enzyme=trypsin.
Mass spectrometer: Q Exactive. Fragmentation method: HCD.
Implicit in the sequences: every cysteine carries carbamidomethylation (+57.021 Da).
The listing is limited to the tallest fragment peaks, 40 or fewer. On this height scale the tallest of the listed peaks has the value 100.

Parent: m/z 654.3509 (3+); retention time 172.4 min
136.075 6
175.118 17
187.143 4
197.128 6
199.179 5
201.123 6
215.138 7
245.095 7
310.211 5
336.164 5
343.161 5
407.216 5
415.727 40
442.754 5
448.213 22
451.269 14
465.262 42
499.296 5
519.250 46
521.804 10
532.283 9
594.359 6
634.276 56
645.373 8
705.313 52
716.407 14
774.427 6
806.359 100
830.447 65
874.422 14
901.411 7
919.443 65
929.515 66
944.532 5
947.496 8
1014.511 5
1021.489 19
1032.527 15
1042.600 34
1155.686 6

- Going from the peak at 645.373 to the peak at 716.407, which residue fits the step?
  The step is 71.034; alanine (A) has residue mass 71.037 and matches it.

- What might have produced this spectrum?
  PTHPVLANVLLTADAGTDR
Reliability: 99%

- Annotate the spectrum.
  175.118 y1, 448.213 y4, 519.250 y5, 634.276 y6, 705.313 y7, 806.359 y8, 919.443 y9, 1032.527 y10, 336.164 b3, 532.283 b5, 645.373 b6, 716.407 b7, 830.447 b8, 415.727 b8^2, 929.515 b9, 465.262 b9^2, 1042.600 b10, 521.804 b10^2, 1155.686 b11, 1014.511 y10-H2O, 407.216 b8-NH3^2, 187.143 int. LT-CO, 197.128 int. PV, 215.138 int. LT, 310.211 int. PVL, 594.359 int. PVLANV

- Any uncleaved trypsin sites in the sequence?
  Missed cleavages: none.